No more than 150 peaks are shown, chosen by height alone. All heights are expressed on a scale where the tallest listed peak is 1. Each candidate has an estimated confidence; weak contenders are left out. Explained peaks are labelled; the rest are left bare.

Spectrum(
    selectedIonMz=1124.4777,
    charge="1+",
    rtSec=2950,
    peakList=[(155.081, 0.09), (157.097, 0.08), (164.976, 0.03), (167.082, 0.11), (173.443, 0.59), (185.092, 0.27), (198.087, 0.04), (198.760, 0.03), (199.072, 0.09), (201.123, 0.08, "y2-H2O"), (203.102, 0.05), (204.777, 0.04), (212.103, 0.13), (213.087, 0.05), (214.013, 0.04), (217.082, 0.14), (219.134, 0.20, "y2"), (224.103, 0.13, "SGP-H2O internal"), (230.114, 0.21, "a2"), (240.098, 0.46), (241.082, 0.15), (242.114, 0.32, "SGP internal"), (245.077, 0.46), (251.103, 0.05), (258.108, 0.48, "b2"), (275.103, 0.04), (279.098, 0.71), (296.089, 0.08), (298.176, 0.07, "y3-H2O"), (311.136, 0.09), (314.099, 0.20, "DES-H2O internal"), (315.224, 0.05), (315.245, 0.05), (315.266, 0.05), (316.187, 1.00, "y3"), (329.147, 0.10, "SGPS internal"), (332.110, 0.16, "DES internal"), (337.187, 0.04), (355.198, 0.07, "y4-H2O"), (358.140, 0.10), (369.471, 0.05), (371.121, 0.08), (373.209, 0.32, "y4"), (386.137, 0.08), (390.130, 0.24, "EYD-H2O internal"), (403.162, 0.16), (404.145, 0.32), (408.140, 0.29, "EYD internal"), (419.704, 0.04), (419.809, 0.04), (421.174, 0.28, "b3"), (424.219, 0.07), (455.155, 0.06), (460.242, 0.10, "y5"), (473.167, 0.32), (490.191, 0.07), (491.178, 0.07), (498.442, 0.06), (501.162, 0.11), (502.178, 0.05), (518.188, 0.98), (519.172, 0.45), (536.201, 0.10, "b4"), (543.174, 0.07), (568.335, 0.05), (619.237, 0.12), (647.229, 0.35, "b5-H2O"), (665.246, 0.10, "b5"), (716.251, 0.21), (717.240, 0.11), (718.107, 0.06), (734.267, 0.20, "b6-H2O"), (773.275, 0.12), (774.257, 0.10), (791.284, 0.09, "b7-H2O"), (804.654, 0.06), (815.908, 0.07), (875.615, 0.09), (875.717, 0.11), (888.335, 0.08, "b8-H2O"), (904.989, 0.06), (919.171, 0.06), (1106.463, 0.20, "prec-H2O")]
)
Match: QEYDESGPSI
Posterior probability: 99%
Alternative assignments: -
Elemental formula: C47H69N11O21 | Mass error: +3.1 ppm | Explained intensity: 39% | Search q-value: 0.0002

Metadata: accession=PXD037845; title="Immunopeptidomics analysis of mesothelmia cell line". The sample derives from Homo sapiens. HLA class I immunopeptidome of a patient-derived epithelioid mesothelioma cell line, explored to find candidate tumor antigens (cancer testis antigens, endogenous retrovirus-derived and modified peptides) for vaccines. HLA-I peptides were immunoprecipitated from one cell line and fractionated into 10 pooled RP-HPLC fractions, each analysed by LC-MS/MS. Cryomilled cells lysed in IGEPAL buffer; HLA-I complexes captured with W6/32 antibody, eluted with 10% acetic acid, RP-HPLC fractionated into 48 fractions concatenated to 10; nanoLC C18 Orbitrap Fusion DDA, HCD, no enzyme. Digestion: none; peptides measured without protease treatment. MS/MS acquired on Orbitrap Fusion.